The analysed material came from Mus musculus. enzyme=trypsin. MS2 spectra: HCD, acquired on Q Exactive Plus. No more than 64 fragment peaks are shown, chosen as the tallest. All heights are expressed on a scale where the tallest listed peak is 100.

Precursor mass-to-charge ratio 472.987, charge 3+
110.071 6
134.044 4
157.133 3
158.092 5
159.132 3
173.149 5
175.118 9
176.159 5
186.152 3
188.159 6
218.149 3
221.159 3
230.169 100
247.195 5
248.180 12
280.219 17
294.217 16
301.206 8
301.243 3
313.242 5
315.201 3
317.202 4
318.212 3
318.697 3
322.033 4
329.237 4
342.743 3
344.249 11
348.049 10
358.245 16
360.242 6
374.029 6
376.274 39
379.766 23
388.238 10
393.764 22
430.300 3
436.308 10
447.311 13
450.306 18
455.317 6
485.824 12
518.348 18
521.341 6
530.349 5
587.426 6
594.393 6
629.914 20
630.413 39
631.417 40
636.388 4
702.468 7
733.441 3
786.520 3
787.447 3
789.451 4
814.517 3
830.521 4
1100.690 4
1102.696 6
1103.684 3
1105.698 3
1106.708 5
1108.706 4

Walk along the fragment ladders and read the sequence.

Precursor neutral mass is 1415.939 Da (m/z 472.987, charge state 3+).

y ladder, read from the C-terminal end, beginning with water plus a proton (19.018):
y1 376.274: +357.256 = K(+229.16)
y2 447.311: +71.037 = A
y3 518.348: +71.037 = A
y5 702.468: +184.120 = a gap, perhaps A + L/I
y6 830.521: +128.053 = Q
From the last y ion to the whole peptide (MH+): 586.43 = K(+229.16) with the terminal +229.16

b ladder, starting at 1.007 for a proton, read from the N-terminus:
b1 587.426: +586.419 = K(+229.16) with the terminal +229.16
b3 786.520: +199.094 = a gap, perhaps A + Q

Joining the ladders at b 786.520 and y 702.468: 71.03 = A
Joining the ladders at b 786.520 and y 518.348: 113.09 = L/I

Assigned peptide [+229.1629]-K[+229.1629]QALAAK[+229.1629], theoretical mass 1415.943 Da. The steps do not tell L from I, so the letters chosen there are not shown by the ladders.

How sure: secure, 99%
Peak labels: y1 = 376.27 | y2 = 447.31 | y3 = 518.35 | y5 = 702.47 | y6 = 830.52 | b1 = 587.43 | b1²⁺ = 294.22 | b2²⁺ = 358.25 | b3 = 786.52 | b3²⁺ = 393.76 | b4²⁺ = 450.31 | b5²⁺ = 485.82 | b6²⁺ = 521.34 | whole tag = 230.17